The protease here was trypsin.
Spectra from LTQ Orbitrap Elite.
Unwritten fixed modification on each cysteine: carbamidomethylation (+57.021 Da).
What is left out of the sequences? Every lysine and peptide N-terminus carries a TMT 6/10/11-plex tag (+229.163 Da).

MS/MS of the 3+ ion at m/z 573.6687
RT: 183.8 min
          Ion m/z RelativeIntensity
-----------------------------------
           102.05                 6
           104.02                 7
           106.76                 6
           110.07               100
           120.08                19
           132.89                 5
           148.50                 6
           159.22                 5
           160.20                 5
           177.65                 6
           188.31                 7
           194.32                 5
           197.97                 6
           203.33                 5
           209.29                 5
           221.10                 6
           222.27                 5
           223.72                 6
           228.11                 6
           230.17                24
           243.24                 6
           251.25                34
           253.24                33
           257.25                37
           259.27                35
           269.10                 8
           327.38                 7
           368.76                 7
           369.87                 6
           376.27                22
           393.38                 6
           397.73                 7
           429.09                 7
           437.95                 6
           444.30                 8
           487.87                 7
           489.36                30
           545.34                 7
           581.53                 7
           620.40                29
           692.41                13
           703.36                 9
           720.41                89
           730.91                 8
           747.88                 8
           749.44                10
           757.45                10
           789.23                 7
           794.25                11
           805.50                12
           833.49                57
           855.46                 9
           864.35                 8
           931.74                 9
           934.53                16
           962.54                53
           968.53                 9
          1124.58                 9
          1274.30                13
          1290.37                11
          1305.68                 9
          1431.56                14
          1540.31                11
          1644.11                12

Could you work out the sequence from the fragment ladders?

Neutral precursor mass: 1717.984 Da, from m/z 573.6687 at charge 3+.

Here is the y series, read from the C-terminus and starting from water plus a proton (19.018):
y1 376.27: +357.25 = K(+229.16)
y2 489.36: +113.09 = L/I
y3 620.40: +131.04 = M
y4 757.45: +137.05 = H
Gap from the last y ion to MH+: 961.54 = a stretch that the mass alone does not identify

The b series is read from the N-terminus and starts from a proton (1.007):
b2 444.30: +443.29 = perhaps L/I + T, after taking off the terminal +229.16 (order unknown)
b4 720.41: +276.11 = perhaps E + F (order unknown)
b5 833.49: +113.08 = L/I
b6 962.54: +129.05 = E

Together the steps give <gap 443.29><gap 276.11>LEHMLK, with each open stretch written as its mass. Each L may be isoleucine.

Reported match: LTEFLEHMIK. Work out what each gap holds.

443.29 Da is (tmt)-LT, whose residues add up to 443.295.
276.11 Da is EF, whose residues add up to 276.111.
The whole peptide comes to 1717.984 Da, against 1717.984 measured.

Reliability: 99%
Fragment assignments: {"imm. H": 110.07, "b4": 720.41, "b5": 833.49, "b6": 962.54, "y2": 489.36, "y3": 620.40, "intact tag": 230.17, "y1": 376.27, "imm. F": 120.08, "a6": 934.53, "a4": 692.41, "a5": 805.50, "y4": 757.45, "internal-HM": 269.10, "b2": 444.30, "a3": 545.34, "imm. E": 102.05}